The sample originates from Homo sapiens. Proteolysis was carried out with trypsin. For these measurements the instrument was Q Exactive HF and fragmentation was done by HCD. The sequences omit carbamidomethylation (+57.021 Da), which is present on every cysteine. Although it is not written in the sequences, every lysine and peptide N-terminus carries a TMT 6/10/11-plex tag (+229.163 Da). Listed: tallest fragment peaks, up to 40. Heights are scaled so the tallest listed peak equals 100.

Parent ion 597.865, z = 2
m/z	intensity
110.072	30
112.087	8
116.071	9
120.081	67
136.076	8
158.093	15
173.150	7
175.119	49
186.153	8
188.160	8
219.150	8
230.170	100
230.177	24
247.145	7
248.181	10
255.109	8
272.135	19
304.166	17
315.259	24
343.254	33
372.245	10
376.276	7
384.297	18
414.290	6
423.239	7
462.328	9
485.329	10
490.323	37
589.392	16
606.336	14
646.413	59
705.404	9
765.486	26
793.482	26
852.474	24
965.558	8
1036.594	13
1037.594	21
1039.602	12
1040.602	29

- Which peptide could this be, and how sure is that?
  {"LFVGFLNR": "secure, 99%"}

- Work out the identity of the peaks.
  175.119 → y1
606.336 → y5
705.404 → y6
852.474 → y7
343.254 → b1
490.323 → b2
589.392 → b3
646.413 → b4
793.482 → b5
158.093 → y1-NH3
272.135 → y2-NH3
315.259 → a1
462.328 → a2
765.486 → a5
219.150 → int. FV-CO
247.145 → int. FV
304.166 → int. FVG
112.087 → imm. R-NH3
120.081 → imm. F
230.170 → intact tag

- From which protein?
  Sphingomyelin phosphodiesterase 4 (SMPD4, Q9NXE4), residues 483 to 490.

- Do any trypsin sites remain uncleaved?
  Zero.